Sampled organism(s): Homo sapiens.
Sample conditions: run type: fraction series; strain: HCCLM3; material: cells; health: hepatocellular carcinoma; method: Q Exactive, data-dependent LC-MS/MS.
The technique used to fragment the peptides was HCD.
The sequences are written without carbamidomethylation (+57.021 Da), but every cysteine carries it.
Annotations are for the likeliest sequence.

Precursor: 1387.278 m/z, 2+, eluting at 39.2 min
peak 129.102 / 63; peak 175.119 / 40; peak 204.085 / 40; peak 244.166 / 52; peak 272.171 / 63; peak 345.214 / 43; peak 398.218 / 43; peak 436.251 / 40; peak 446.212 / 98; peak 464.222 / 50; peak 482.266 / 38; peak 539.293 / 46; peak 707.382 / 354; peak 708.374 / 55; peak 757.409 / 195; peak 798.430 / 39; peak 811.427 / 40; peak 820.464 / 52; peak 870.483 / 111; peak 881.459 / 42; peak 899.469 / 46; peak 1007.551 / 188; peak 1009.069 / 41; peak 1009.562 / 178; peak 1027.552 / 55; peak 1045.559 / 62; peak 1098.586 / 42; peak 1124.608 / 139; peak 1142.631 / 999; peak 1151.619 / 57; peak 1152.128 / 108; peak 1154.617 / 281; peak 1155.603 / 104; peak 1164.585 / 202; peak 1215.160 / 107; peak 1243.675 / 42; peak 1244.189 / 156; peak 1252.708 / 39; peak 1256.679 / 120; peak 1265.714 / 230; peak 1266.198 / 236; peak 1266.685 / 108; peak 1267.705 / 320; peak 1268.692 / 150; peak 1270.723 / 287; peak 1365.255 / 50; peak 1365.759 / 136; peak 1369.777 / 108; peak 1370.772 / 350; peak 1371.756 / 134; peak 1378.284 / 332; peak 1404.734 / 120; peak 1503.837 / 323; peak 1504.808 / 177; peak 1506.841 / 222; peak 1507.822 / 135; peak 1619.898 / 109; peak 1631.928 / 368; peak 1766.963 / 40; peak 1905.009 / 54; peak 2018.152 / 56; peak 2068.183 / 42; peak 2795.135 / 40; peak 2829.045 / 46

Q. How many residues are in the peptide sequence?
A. Peptide length = 25 residues.

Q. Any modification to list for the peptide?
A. No.

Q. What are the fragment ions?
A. 244.166 is y2 +PK, 345.214 is y3 +T, 482.266 is y4 +H, 539.293 is y5 +G, 707.382 is y7 +PA, 820.464 is y8 +L, 1045.559 is y10 +PQ, 1142.631 is y11 +P, 1270.723 is y12 +K, 1369.777 is y13 +V, 1506.841 is y14 +H, 1009.069 is y18++, 757.409 is b7, 870.483 is b8 +I, 1007.551 is b9 +H, 1154.617 is b10 +F, 1267.705 is b11 +I, 1503.837 is b13 +HV, 1631.928 is b14 +K, 1215.160 is b22++, 1265.714 is b23++ +T, 129.102 is y1-H2O, 1027.552 is y10-H2O, 1124.608 is y11-H2O, 1252.708 is y12-H2O, 1256.679 is b23-H2O++, 1378.284 is prec-H2O++, 398.218 is int. IHF, 436.251 is int. PPQL, 464.222 is int. PAGHT

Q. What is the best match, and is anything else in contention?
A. TKIEGLDIHFIHVKPPQLPAGHTPK
P(correct): 0.99